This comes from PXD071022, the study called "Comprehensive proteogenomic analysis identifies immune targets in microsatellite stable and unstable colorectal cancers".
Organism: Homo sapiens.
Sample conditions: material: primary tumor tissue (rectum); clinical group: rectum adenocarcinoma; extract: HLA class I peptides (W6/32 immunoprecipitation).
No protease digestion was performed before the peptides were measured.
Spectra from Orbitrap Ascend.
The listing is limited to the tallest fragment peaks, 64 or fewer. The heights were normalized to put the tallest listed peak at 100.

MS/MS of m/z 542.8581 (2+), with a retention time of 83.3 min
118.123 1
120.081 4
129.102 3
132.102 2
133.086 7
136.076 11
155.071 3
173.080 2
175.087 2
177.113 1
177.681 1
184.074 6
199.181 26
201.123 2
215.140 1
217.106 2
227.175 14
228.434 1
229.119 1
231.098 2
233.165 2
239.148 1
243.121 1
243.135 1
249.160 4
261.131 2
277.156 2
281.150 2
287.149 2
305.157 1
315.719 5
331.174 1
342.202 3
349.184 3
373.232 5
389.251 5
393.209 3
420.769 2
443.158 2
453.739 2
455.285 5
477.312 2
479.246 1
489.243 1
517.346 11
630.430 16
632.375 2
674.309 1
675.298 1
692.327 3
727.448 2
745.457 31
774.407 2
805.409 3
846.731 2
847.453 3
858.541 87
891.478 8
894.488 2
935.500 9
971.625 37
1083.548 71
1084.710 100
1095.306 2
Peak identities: y1 +L (132.102); y3 +TR (389.251); y4 +K (517.346); y5 +I (630.430); y5^2+ (315.719); y6 +D (745.457); y6^2+ (373.232); y7 +L (858.541); y8 +L (971.625); b2 +IL (227.175); b4 +LD (455.285); b8^2+ (477.312); y6-H2O (727.448); y7-H2O^2+ (420.769); a2 (199.181); parent (1084.710); internal-LD-CO (201.123); internal-LD (229.119); internal-LLD (342.202)
Proposed sequence: ILLDIKTRL, 0.99
Molecular formula: C50H93N13O13 | Calculated monoisotopic mass: 1083.7016 Da | Precursor mass error: +0.1 ppm | Explained intensity: 66% | Cleavages seen: 7 of 8 | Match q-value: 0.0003 | Precursor neutral mass: 1083.702 Da | Residues whose order the peaks leave open: T7-R8